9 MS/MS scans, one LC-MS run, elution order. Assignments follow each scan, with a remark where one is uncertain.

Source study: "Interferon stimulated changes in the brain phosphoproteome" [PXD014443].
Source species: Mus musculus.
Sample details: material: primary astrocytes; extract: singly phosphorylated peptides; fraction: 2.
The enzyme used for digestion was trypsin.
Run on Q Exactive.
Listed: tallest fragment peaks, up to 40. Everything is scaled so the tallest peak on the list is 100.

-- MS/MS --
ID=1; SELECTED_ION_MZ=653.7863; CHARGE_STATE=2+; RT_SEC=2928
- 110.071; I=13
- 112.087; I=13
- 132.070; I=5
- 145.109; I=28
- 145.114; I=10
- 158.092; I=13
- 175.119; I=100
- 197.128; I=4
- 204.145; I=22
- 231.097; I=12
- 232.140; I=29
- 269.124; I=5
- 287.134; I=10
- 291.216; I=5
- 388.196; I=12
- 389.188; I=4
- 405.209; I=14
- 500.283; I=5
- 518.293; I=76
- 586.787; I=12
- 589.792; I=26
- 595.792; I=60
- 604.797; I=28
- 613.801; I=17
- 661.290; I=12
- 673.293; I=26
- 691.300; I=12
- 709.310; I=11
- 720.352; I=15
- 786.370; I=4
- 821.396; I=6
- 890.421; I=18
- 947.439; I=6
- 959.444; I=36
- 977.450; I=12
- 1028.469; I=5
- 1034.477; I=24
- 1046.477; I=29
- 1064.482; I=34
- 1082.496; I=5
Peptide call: (+144.10)-SSS(+79.97)TSDITER
Conf.: 85%
Competing matches: (+144.10)-SS(+79.97)STSDITER (10%)
Positional isomers that this scan does not fully resolve.
Formula: C45[13C]3H84N14[15N]O25P
Intensity explained: 58%
Taxon: Mus musculus
Marked peaks for the first candidate:
* 175.119 = y1
* 518.293 = y4
* 232.140 = b1
* 145.109 = cleaved tag
* 604.797 = precursor-H3PO4^2
* 1034.477 = b9-H3PO4
* 204.145 = a1
* 890.421 = y8-H3PO4
* 720.352 = y6
* 405.209 = y3
* 158.092 = y1-NH3
* 112.087 = imm. R-NH3
* 388.196 = b3-H3PO4
* 691.300 = b6-H3PO4
* 977.450 = y9-H3PO4
* 231.097 = internal-TE
* 287.134 = y2-NH3
* 821.396 = y7
* 500.283 = y4-H2O

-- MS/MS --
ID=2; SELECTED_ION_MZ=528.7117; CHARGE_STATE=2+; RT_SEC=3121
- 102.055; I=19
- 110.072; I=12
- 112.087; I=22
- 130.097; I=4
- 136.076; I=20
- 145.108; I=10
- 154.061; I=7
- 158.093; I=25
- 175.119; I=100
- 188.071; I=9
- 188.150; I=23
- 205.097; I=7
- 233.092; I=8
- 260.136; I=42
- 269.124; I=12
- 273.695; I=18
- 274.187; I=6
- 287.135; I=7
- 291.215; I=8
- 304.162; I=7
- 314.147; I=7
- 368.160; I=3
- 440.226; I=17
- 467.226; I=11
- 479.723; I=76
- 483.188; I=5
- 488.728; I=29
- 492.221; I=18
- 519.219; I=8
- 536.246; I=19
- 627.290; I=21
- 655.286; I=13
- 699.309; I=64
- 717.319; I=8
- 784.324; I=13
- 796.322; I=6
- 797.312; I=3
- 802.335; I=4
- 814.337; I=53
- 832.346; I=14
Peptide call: (+42.01)-M(+15.99)APS(+79.97)GSGGVR
Conf.: 55%
Competing matches: (+42.01)-M(+15.99)APSGS(+79.97)GGVR (35%)
Positional isomers that this scan does not fully resolve.
Taxon: Mus musculus
Marked peaks for the first candidate:
* 175.119 = y1
* 479.723 = precursor-H3PO4^2
* 158.093 = y1-NH3
* 112.087 = imm. R-NH3
* 784.324 = b9-H3PO4
* 233.092 = a2
* 274.187 = y2
* 796.322 = y8

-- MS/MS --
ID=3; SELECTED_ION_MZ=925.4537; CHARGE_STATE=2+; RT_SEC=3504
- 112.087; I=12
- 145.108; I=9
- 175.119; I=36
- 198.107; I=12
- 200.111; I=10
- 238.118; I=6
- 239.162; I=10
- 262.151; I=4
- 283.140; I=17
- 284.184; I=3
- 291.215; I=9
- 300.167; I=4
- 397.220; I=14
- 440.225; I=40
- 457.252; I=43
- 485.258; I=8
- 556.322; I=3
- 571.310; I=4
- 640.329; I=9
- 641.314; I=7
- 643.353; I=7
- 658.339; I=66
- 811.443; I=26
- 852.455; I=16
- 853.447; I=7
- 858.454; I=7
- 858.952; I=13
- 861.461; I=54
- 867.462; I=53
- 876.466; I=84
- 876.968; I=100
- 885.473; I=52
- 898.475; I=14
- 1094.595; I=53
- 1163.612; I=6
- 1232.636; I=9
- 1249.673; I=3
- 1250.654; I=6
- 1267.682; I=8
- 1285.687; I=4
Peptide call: (+144.10)-RNSSS(+79.97)PVSPASVPGQR
Conf.: 98%
Formula: C70[13C]3H125N25[15N]O28P
Intensity explained: 65%
Taxon: Mus musculus
Marked peaks:
* 876.968 = precursor-H3PO4^2+i
* 876.466 = precursor-H3PO4^2
* 658.339 = b5-H3PO4
* 1094.595 = y11
* 457.252 = y4
* 440.225 = y4-NH3
* 175.119 = y1
* 811.443 = y8
* 283.140 = internal-PGQ
* 898.475 = y9
* 397.220 = y8-H2O^2
* 112.087 = imm. R-NH3
* 145.108 = cleaved tag
* 485.258 = b3-NH3
* 643.353 = y6
* 1250.654 = y13-H3PO4
* 1163.612 = y12-H3PO4
* 571.310 = b4-H2O
* 556.322 = y5

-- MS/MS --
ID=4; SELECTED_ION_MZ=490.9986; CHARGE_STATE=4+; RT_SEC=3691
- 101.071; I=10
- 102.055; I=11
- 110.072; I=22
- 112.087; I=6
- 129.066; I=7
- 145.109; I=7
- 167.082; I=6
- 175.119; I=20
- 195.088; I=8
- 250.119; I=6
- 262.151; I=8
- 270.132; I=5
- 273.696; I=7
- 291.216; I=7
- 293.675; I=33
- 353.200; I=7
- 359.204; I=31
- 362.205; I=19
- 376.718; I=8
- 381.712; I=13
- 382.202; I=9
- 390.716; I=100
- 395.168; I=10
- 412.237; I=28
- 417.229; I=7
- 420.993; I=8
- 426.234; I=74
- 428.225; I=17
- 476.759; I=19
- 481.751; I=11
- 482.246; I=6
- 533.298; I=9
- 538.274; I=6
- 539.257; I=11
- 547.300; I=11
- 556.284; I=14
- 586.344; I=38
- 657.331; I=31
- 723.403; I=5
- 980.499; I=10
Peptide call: (+144.10)-ARVDHGAEIITQS(+79.97)PSR
Conf.: 98%
Formula: C76[13C]3H134N26[15N]O29P
Intensity explained: 82%
Taxon: Mus musculus
Marked peaks:
* 390.716 = b6^2
* 426.234 = b7^2
* 586.344 = b4
* 293.675 = b4^2
* 359.204 = y3
* 657.331 = y6-H3PO4
* 110.072 = imm. H
* 175.119 = y1
* 362.205 = b5^2
* 428.225 = y4-H3PO4
* 556.284 = y5-H3PO4
* 381.712 = b6-H2O^2
* 481.751 = b8-H2O^2
* 102.055 = imm. E
* 547.300 = b9^2
* 101.071 = imm. Q
* 980.499 = b8
* 395.168 = internal-HGAE
* 382.202 = b6-NH3^2
* 195.088 = internal-HG
* 262.151 = y2
* 129.066 = internal-GA
* 353.200 = b5-H2O^2
* 145.109 = cleaved tag
* 417.229 = b7-H2O^2
* 482.246 = b8-NH3^2
* 112.087 = imm. R-NH3
* 723.403 = b5

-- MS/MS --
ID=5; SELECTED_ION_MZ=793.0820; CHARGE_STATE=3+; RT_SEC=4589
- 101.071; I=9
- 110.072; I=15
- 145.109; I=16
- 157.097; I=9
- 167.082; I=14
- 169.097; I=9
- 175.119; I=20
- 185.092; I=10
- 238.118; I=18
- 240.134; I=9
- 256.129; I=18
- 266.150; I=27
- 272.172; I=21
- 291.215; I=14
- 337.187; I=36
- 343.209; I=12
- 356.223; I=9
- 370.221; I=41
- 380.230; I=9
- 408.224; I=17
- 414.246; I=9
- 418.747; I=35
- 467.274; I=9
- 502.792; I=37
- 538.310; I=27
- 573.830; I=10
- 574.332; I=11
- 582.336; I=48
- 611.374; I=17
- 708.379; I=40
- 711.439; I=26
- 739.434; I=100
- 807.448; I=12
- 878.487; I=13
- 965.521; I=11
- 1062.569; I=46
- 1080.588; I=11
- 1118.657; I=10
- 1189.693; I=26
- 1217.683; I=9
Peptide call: (+144.10)-RAPAAQPPAAAAPSAVGS(+79.97)PAAAPR
Conf.: 99%
Formula: C97[13C]3H166N32[15N]O32P
Intensity explained: 92%
Marked peaks:
* 739.434 = b6
* 582.336 = y6
* 1062.569 = y12-H3PO4
* 370.221 = b6^2
* 708.379 = y8-H3PO4
* 502.792 = b9^2
* 337.187 = internal-PPAA
* 418.747 = b7^2
* 538.310 = b10^2
* 266.150 = internal-PPA
* 1189.693 = a12
* 711.439 = a6
* 272.172 = y2
* 175.119 = y1
* 256.129 = internal-APS
* 238.118 = internal-APS-H2O
* 611.374 = b5
* 408.224 = internal-PPAAA
* 145.109 = cleaved tag
* 167.082 = internal-PS-H2O
* 878.487 = y10-H3PO4
* 343.209 = y3
* 807.448 = y9-H3PO4
* 574.332 = b11^2+i
* 965.521 = y11-H3PO4
* 573.830 = b11^2
* 185.092 = internal-PS
* 169.097 = internal-AP
* 414.246 = y4
* 101.071 = imm. Q
* 467.274 = b8^2
* 1217.683 = b12
* 240.134 = internal-APA
* 157.097 = internal-VG

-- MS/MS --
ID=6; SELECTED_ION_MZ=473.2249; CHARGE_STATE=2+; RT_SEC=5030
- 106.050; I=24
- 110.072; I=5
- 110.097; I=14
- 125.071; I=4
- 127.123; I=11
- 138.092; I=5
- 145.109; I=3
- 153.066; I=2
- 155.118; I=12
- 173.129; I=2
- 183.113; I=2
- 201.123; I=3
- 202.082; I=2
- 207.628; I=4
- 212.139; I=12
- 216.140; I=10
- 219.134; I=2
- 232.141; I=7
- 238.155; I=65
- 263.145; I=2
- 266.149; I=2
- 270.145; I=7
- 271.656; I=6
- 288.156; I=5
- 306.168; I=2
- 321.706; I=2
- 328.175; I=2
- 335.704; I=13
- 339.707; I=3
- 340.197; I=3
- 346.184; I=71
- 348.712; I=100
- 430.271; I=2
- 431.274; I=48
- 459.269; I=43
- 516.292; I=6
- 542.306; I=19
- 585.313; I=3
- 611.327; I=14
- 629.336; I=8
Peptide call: (+144.10)-SNIT(+79.97)SLS
Conf.: 90%
Competing matches: (+144.10)-SNITS(+79.97)LS (5%)
Positional isomers that this scan does not fully resolve.
Formula: C33[13C]3H65N9[15N]O17P
Intensity explained: 43%
Marked peaks for the first candidate:
* 346.184 = b2
* 431.274 = a3
* 459.269 = b3
* 106.050 = y1
* 542.306 = b4-H3PO4
* 629.336 = b5-H3PO4
* 232.141 = b1
* 288.156 = y3-H2O
* 145.109 = cleaved tag
* 201.123 = y2-H2O
* 306.168 = y3
* 328.175 = b2-H2O
* 219.134 = y2

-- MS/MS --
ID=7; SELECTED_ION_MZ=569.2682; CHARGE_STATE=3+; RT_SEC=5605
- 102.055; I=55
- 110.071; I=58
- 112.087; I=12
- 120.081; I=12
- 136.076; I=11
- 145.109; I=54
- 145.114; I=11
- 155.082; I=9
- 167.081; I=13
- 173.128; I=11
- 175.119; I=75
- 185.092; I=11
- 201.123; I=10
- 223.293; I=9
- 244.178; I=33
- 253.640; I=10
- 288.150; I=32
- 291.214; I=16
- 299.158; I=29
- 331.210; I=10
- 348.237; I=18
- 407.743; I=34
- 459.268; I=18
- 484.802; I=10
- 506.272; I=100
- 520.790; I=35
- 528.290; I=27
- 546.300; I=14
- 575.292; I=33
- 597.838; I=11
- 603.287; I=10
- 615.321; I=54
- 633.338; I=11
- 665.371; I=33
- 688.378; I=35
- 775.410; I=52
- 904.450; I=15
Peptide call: (+144.10)-VSQSSAESLS(+79.97)PSFR
Conf.: 99%
Formula: C66[13C]3H113N19[15N]O28P
Intensity explained: 70%
Taxon: Mus musculus
Marked peaks:
* 506.272 = y4
* 175.119 = y1
* 102.055 = imm. E
* 615.321 = b5-H2O
* 145.109 = cleaved tag
* 775.410 = y7-H3PO4
* 688.378 = y6-H3PO4
* 244.178 = b1
* 575.292 = y5-H3PO4
* 288.150 = y5-H3PO4^2
* 528.290 = b4-H2O
* 459.268 = b3
* 904.450 = y8-H3PO4
* 546.300 = b4
* 167.081 = internal-PS-H2O
* 112.087 = imm. R-NH3
* 120.081 = imm. F
* 185.092 = internal-PS
* 633.338 = b5
* 173.128 = internal-SL-CO
* 201.123 = internal-SL
* 331.210 = b2
* 253.640 = y4^2

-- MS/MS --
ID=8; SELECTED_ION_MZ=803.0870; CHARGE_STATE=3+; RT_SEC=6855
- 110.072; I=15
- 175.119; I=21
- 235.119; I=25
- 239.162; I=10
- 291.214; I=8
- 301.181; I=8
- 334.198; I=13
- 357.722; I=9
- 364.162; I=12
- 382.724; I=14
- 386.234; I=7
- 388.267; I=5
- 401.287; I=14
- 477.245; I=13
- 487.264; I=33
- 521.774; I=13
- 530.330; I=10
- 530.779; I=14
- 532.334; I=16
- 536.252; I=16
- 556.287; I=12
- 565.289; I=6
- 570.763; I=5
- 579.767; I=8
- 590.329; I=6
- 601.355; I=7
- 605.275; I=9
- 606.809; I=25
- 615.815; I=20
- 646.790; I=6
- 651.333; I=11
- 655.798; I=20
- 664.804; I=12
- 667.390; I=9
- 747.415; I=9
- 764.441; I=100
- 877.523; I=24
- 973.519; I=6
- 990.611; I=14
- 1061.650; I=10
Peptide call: (+144.10)-K(+144.10)DS(+79.97)LGSDSSTAIIPHELIR
Conf.: 99%
Formula: C95[13C]6H172N27[15N]2O36P
Intensity explained: 75%
Taxon: Mus musculus
Marked peaks:
* 764.441 = y6
* 487.264 = b7-H3PO4^2
* 235.119 = internal-PH
* 877.523 = y7
* 175.119 = y1
* 532.334 = b2
* 536.252 = b7^2
* 110.072 = imm. H
* 382.724 = y6^2
* 401.287 = y3
* 530.779 = b8-H3PO4^2
* 990.611 = y8
* 477.245 = internal-IPHE
* 334.198 = y5^2
* 364.162 = internal-PHE
* 664.804 = b10-H2O^2
* 1061.650 = y9
* 530.330 = y4
* 667.390 = y5
* 357.722 = b4-H3PO4^2
* 747.415 = y6-NH3
* 579.767 = b8^2
* 301.181 = b3-H3PO4^2
* 386.234 = b5-H3PO4^2
* 601.355 = b3-H3PO4
* 973.519 = b7-H3PO4
* 590.329 = internal-PHELI
* 570.763 = b8-H2O^2

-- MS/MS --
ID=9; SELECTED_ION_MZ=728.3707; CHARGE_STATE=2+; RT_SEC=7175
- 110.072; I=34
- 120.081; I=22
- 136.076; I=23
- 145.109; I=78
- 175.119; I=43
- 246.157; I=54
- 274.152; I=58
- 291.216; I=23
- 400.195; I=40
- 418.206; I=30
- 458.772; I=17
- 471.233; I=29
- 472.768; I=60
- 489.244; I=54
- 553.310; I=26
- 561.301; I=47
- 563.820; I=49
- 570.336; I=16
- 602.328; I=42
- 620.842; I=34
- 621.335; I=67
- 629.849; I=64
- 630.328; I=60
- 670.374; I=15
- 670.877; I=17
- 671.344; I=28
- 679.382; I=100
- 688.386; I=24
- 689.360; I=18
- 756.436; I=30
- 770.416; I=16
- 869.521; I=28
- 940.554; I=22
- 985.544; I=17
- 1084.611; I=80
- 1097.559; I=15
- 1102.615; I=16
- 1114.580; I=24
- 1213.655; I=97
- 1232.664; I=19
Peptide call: (+144.10)-EGSALSVRIS(+79.97)NV
Conf.: 99%
Formula: C55[13C]3H103N17[15N]O23P
Intensity explained: 56%
Taxon: Mus musculus
Marked peaks:
* 679.382 = precursor-H3PO4^2
* 1084.611 = y11-H3PO4
* 145.109 = cleaved tag
* 472.768 = b8^2
* 274.152 = b1
* 489.244 = b4
* 246.157 = a1
* 563.820 = b10-H3PO4^2
* 602.328 = b5
* 400.195 = b3-H2O
* 620.842 = b11-H3PO4^2
* 418.206 = b3
* 756.436 = y7-H3PO4
* 471.233 = b4-H2O
* 671.344 = b6-H2O
* 869.521 = y8-H3PO4
* 940.554 = y9-H3PO4
* 689.360 = b6
* 770.416 = b7-H2O
* 570.336 = y5-H3PO4